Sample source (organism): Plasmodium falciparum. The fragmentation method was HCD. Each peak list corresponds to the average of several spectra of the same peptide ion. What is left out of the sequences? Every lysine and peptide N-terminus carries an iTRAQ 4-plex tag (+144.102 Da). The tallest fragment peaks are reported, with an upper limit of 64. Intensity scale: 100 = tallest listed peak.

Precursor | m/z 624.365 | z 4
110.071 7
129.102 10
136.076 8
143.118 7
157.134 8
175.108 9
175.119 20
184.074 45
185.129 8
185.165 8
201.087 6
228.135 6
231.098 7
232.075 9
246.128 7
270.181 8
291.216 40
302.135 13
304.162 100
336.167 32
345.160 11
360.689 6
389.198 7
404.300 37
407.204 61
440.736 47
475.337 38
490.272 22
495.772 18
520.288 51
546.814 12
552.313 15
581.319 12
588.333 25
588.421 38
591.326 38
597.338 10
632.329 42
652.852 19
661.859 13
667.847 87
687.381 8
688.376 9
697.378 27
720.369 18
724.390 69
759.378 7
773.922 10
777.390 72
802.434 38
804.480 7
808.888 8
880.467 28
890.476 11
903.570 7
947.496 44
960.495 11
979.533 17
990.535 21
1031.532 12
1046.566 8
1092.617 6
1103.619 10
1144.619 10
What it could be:
#1 VHAELADVLTEAVVDSILAIK 0.99
Modifications: only the fixed ones | Chemical formula: C107[13C]6H192N26[15N]2O34 | Calculated monoisotopic mass: 2493.4298 Da | Share of listed intensity explained: 31% | Bonds covered: 12 of 20 | Residues whose order the peaks leave open: V1-E4, L5-D7, D15-I17
Peak identities:
291.216	y(1)
404.300	y(2)
475.337	y(3)
588.421	y(4)
903.570	y(7)
581.319	b(4)
880.467	b(7)
440.736	b(7)++
979.533	b(8)
490.272	b(8)++
1092.617	b(9)
546.814	b(9)++
597.338	b(10)++
661.859	b(11)++
697.378	b(12)++
588.333	b(10)-H2O++
652.852	b(11)-H2O++
688.376	b(12)-H2O++
270.181	int. AVV
302.135	int. TEA
110.071	immonium H